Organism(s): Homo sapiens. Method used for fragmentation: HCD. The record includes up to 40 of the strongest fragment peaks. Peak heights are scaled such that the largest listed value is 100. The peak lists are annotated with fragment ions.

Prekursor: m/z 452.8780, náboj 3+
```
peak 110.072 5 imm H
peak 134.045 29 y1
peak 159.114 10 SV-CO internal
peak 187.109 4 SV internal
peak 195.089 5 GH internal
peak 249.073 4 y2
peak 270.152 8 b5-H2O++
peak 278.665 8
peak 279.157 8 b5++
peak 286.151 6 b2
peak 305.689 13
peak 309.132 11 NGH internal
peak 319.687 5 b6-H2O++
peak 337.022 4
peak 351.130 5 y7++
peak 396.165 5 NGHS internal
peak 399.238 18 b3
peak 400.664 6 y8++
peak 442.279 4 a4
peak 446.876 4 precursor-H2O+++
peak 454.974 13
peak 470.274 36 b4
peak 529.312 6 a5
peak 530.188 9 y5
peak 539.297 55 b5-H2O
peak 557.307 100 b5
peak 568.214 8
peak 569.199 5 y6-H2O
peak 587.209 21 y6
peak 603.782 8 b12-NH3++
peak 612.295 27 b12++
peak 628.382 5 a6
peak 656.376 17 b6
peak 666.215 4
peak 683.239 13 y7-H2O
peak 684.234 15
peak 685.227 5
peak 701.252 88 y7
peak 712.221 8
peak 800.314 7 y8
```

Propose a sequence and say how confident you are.
  RELASVNGHSGDD, 0.99

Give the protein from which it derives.
Pre-mRNA-processing factor 39 (PRPF39, Q86UA1), residues 270 to 282.

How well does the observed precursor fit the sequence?
By calculation the m/z is 452.8761, which means an error of +4.1 ppm.

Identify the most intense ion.
Peak m/z 557.307 -> b5: the first 5 residues (RELAS), charge 1+.

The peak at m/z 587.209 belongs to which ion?
m/z 587.209 is assigned as y6, that is, the last 6 residues (GHSGDD), charge 1+.